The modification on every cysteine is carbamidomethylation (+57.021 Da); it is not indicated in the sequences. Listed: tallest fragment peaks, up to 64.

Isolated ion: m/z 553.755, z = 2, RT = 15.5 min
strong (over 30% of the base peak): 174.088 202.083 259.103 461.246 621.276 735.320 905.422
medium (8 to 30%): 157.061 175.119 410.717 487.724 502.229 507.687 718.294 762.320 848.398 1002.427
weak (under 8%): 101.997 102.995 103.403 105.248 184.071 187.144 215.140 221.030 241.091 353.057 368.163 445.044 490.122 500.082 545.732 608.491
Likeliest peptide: NSGLNCGTQR [confident, 99%]
Theoretical neutral mass: 1105.4935 Da | Explained intensity: 74% | Cleavages seen: 6 of 9 | Source protein: Transcriptional repressor NF-X1 (NFX1, Q12986) | Position in protein: 27-36 | Taxon: Homo sapiens | Measured neutral mass: 1105.495 Da | Residues the ladder does not order: N1-S2, G7-Q9
Annotation: 174.088 [a2] | 175.119 [y1] | 184.071 [b2-H2O] | 202.083 [b2] | 241.091 [b3-H2O] | 259.103 [b3] | 368.163 [y6^2] | 461.246 [y4] | 487.724 [y9-H2O^2] | 621.276 [y5] | 718.294 [y6-NH3] | 735.320 [y6] | 848.398 [y7] | 905.422 [y8]

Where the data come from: The sample comes from Homo sapiens. Experimental condition: strain: HEK293T; medium: DMEM with 10% fetal calf serum and 2 mM glutamine; method: Q Exactive, HCD, label-free. Proteolysis: trypsin. These are HCD spectra.